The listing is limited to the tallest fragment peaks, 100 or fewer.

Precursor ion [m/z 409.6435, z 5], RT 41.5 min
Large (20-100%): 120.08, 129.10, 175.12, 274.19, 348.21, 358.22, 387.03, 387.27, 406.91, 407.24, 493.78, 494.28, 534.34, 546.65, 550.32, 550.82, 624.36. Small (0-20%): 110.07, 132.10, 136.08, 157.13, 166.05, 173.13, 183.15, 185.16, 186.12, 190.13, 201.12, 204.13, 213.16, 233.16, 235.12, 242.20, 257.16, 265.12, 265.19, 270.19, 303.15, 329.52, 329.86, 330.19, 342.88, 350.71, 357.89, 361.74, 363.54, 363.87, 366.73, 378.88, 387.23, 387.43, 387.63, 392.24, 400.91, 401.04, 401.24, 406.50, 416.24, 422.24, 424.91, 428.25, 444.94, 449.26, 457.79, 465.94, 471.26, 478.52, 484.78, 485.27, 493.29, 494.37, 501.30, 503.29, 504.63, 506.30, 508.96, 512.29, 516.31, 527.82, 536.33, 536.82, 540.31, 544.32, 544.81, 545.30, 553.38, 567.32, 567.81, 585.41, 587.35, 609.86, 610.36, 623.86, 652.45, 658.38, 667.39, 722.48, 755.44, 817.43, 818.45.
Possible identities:
1. RIHLELRNRTPAAVREL	strong, 90%
Modified residues: none | Formula: C88H154N32O24 | Calculated monoisotopic mass: 2043.1814 Da | Error: -0.1 ppm | Share of listed intensity explained: 14% | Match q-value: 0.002 | From protein: Acidic leucine-rich nuclear phosphoprotein 32 family member B (ANP32B, Q92688) | Protein positions: 6-22 | Neutral mass: 2043.181 Da | Order not fixed by the main ion series: R1-I2, R7-T10, V14-E16
Ion assignments: 110.07 is immonium H, 132.10 is y1+, 204.13 is b3++, 242.20 is a2+, 270.19 is b2+, 407.24 is b3+, 428.25 is y11+++, 465.94 is y12+++, 508.96 is y13+++, 516.31 is y4+, 546.65 is y14+++, 587.35 is y5+, 658.38 is y6+, 755.44 is y7+

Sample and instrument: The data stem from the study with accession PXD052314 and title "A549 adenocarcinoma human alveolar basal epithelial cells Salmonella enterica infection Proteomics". The study covers Escherichia coli and Homo sapiens. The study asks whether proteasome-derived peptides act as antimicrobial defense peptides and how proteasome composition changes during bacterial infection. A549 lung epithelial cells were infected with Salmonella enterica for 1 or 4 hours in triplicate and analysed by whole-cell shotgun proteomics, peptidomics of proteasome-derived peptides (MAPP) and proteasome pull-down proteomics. Sample details: strain: A549; material: cells. Take into account that no protease digestion was applied to these peptides. The mass spectrometer used was Orbitrap Exploris 480, with HCD as the fragmentation method.